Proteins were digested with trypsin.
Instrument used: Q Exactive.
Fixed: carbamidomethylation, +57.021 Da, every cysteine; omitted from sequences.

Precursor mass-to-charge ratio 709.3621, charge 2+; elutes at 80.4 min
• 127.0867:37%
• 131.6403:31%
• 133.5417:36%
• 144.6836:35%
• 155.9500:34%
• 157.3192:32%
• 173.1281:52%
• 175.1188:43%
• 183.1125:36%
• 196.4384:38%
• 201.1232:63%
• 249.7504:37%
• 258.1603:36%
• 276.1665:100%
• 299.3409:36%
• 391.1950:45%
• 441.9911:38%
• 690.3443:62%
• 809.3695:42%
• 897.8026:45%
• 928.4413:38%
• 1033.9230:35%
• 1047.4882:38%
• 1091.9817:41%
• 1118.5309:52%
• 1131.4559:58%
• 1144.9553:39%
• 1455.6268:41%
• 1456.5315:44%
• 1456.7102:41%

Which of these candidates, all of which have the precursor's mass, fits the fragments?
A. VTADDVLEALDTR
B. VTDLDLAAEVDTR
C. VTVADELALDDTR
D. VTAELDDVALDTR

Final answer: C, VTVADELALDDTR. Matched b and y ions per candidate: 4 for A, 5 for B, 7 for C and 4 for D.

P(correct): 0.99
Assigned peaks:
* 173.1281 = a2
* 175.1188 = y1
* 183.1125 = b2-H2O
* 201.1232 = b2
* 276.1665 = y2
* 391.1950 = y3
* 690.3443 = y6
* 1047.4882 = y9
* 1118.5309 = y10